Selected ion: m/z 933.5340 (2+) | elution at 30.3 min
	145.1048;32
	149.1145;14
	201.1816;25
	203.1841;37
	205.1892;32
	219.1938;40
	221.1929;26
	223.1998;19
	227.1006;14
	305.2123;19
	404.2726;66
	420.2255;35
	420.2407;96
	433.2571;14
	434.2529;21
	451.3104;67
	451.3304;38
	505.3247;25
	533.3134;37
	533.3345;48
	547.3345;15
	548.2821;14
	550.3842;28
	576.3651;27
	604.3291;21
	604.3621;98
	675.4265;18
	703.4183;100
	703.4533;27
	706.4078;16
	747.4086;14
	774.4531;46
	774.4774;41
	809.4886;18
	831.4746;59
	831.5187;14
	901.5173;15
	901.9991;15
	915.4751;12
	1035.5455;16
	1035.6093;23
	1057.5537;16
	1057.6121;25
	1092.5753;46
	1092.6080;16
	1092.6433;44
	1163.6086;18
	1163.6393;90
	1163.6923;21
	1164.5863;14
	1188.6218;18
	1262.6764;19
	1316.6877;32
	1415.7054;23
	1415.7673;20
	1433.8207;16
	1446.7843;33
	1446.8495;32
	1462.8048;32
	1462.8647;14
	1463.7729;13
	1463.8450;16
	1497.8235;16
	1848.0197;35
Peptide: (+304.21)-DLAVAGPEMQVK(+304.21) 0.99
PTMs: an iTRAQ 8-plex tag on the N-terminus and an iTRAQ 8-plex tag on K12
Chemical formula: C68[13C]14H140N20[15N]2O24S
Calculated monoisotopic mass: 1865.0542 Da
Error: -0.4 ppm
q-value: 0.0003
Neutral mass: 1865.053 Da
Fragment ions:
305.21 intact tag
420.24 b1
451.31 y1
505.32 a2
533.31 b2
550.38 y2
576.37 a3
604.36 b3
703.42 b4
774.48 b5
809.49 y4
831.47 b6
1092.61 y7
1163.64 y8
1188.62 b9
1316.69 b10
1415.77 b11
1446.85 y11

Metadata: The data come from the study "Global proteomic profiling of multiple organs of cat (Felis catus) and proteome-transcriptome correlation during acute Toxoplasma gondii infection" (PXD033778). The material is from Felis catus. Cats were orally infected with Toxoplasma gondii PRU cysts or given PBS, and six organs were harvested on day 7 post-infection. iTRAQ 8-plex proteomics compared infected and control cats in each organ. Conditions of this sample: time: 7 days post-infection. Protease for the digest: trypsin. The mass spectrometer was TripleTOF 5600.